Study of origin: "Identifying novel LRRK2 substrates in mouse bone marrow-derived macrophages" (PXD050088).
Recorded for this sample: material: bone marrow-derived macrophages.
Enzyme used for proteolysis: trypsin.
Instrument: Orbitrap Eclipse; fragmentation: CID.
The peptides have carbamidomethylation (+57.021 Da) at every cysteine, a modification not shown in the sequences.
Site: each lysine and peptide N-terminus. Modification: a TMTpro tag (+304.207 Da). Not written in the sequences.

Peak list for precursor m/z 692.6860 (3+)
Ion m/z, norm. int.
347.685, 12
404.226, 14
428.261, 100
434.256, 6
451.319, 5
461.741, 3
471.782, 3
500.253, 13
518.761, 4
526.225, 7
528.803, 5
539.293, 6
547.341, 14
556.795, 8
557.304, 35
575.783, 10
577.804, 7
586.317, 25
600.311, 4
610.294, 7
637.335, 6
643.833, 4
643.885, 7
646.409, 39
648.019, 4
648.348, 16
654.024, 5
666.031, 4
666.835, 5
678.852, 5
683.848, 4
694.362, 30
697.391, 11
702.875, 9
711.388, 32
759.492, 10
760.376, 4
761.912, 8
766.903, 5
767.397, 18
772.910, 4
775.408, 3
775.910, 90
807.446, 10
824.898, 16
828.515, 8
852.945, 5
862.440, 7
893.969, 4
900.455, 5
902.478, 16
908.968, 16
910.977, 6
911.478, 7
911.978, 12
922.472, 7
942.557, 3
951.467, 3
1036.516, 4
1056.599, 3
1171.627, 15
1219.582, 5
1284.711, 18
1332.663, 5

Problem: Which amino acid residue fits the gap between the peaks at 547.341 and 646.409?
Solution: The observed gap, 99.068, agrees with the residue mass of valine (V), 99.068.

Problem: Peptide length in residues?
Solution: Its length is 15 residues.

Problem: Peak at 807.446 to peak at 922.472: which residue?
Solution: The peaks are 115.026 apart, matching aspartate (D) with residue mass 115.027.

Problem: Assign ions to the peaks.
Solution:
428.26	y4+
557.30	y5+
694.36	y6+
347.69	y6++
807.45	y7+
404.23	y7++
922.47	y8+
461.74	y8++
1036.52	y9+
518.76	y9++
575.78	y10++
434.26	b1+
547.34	b2+
646.41	b3+
759.49	b4+
760.38	b10++
824.90	b11++
951.47	b14++
539.29	y5-H2O+
1219.58	y11-H3PO4+
610.29	y11-H3PO4++
1332.66	y12-H3PO4+
666.84	y12-H3PO4++
772.91	y14-H3PO4++
828.52	b5-H3PO4+
942.56	b6-H3PO4+
1056.60	b7-H3PO4+
1171.63	b8-H3PO4+
1284.71	b9-H3PO4+
711.39	b10-H3PO4++
775.91	b11-H3PO4++
852.95	b13-H3PO4++
902.48	b14-H3PO4++

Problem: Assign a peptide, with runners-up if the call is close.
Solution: ELVLS[Phospho]NNDLHEPGVR
ID confidence: 99%